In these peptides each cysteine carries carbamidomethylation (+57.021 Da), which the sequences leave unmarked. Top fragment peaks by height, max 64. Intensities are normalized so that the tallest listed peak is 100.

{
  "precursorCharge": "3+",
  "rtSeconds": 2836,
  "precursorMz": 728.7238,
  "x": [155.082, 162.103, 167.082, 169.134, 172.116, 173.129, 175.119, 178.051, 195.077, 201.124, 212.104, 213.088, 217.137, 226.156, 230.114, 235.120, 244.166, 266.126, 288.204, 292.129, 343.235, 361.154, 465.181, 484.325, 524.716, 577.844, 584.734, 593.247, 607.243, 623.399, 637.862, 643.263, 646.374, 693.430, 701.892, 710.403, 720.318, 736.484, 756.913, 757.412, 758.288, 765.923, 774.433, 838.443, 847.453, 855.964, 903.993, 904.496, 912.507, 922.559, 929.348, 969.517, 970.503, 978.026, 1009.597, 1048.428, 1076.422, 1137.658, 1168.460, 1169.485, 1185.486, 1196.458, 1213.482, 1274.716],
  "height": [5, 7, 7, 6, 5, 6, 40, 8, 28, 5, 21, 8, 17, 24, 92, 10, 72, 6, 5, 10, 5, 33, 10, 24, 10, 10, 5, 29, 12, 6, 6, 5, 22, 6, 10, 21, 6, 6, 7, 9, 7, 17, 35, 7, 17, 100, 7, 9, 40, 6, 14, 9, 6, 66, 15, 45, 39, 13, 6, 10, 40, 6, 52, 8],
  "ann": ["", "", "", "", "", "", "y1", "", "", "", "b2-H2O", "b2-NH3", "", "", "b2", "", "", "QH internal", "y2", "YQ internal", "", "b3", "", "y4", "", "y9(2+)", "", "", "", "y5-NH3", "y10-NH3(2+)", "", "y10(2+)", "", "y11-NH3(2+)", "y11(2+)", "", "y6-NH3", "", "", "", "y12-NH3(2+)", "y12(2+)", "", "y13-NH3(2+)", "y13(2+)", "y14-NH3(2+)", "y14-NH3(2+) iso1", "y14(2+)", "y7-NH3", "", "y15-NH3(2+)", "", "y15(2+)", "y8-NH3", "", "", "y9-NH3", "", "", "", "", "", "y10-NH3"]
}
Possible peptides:
* TQMIYQQHQSWLRPVLR, probability 99%
Mods: none | Formula: C98H154N30O25S | Theoretical neutral mass: 2183.1422 Da | Error: +3.4 ppm | Share of listed intensity explained: 55% | Bond coverage: 10 of 16 | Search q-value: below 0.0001 | Precursor neutral mass: 2183.150 Da | Stretches of unproven order: T1-Q2, Q9-R13, P14-V15

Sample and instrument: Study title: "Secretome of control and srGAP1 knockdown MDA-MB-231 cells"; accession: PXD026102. Derived from Homo sapiens. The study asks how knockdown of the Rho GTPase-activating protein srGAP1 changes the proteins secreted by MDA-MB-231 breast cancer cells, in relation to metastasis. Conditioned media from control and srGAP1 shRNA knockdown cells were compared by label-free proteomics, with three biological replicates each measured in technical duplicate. Experimental condition: strain: MDA-MB-231; material: conditioned medium (secretome); health: breast cancer; time: 48 h conditioning. Digestion of the proteins employed trypsin. Acquisition was done on Q Exactive HF.